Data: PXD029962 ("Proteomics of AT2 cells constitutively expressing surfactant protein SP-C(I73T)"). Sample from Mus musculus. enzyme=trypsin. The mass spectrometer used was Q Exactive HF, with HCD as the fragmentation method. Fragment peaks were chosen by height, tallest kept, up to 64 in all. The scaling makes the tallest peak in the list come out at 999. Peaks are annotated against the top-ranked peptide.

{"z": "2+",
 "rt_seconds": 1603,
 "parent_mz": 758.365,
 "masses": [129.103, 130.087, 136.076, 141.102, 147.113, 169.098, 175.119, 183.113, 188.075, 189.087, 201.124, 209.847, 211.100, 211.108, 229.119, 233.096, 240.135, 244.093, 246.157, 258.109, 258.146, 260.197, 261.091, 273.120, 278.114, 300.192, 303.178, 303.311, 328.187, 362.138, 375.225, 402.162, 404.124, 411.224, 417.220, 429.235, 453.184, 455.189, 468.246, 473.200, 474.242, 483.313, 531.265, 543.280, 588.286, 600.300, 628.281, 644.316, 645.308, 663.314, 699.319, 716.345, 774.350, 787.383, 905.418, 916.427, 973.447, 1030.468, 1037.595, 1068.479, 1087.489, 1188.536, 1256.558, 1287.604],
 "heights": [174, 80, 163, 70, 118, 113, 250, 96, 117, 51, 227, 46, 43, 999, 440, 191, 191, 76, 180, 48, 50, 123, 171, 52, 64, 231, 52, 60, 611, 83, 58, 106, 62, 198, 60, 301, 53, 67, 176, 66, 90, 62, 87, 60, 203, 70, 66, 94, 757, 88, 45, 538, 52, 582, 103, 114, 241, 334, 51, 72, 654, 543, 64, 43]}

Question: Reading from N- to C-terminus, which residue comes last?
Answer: Arginine, written R.

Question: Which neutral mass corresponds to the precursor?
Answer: Neutral mass: 1514.715 Da; formula: (m/z − 1.00728) × 2.

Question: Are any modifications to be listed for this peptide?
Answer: Yes. Present: acetylation on the N-terminus.

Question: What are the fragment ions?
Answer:
175.119	y1
246.157	y2
303.178	y3
417.220	y5
474.242	y6
531.265	y7
588.286	y8
645.308	y9
716.345	y10
787.383	y11
916.427	y12
973.447	y13
1030.468	y14
1087.489	y15
1188.536	y16
1287.604	y17
229.119	b2
328.187	b3
429.235	b4
543.280	b6
600.300	b7
628.281	y9-NH3
699.319	y10-NH3
211.108	b2-H2O
411.224	b4-H2O
468.246	b5-H2O
201.124	a2
300.192	a3
240.135	internal VTG-H2O
244.093	internal GGE
258.109	internal GEA
258.146	internal VTG
273.120	internal TGGG

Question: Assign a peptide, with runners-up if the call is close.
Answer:
- (ac)-SVVTGGGEAAGGGGGGGAR [high, 99%]

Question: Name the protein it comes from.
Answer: Protein phosphatase 1 regulatory subunit 14C (Ppp1r14c, Q8R4S0), residues 2 to 20.

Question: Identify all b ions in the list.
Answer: b2, b3, b4, b6 and b7.

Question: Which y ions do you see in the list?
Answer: y1, y2, y3, y5, y6, y7, y8, y9, y10, y11, y12, y13, y14, y15, y16 and y17.

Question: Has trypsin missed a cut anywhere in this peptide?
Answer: None.